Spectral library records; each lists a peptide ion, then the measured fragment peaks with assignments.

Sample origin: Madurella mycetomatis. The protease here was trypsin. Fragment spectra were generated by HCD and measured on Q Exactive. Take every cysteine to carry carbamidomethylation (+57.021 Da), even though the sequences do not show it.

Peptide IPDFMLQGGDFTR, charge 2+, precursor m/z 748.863
155.081 11
158.093 7 y(1)-NH3
171.113 6
175.119 24 y(1)
183.149 29 a(2)
185.092 23 internal PD-CO
185.165 13
199.181 8
203.118 8
211.144 15 b(2)
213.087 96 internal PD
213.159 18
227.175 8
235.107 10 internal DF-CO
240.170 11
242.150 8 internal LQ
251.121 9 internal FM-CO
263.103 13 internal DF
268.165 13
279.117 11 internal FM
314.150 6
325.187 6
326.173 18 b(3)
332.161 12
341.218 6
353.255 8
360.155 100 internal PDF
394.144 9 internal DFM
406.209 6 y(3)-NH3
415.196 11
423.235 52 y(3)
442.265 8
445.246 14 a(4)
452.250 6
463.200 18
470.264 6
473.243 6 b(4)
491.195 25 internal PDFM
528.280 9
547.322 6
565.332 7
576.280 17
595.286 16 y(5)
604.278 13 b(5)
635.283 7 y(6)-NH3
652.305 83 y(6)
667.390 6
762.346 17 y(7)-H2O
763.337 41 y(7)-NH3
780.362 91 y(7)
842.476 6
858.406 8
859.420 7
893.446 95 y(8)
946.500 6
1007.469 6 y(9)-NH3
1008.442 6
1024.490 62 y(9)
1026.504 6
1074.559 8
1171.558 52 y(10)
1269.580 7
1286.584 41 y(11)
1383.626 23 y(12)
ID confidence: 99%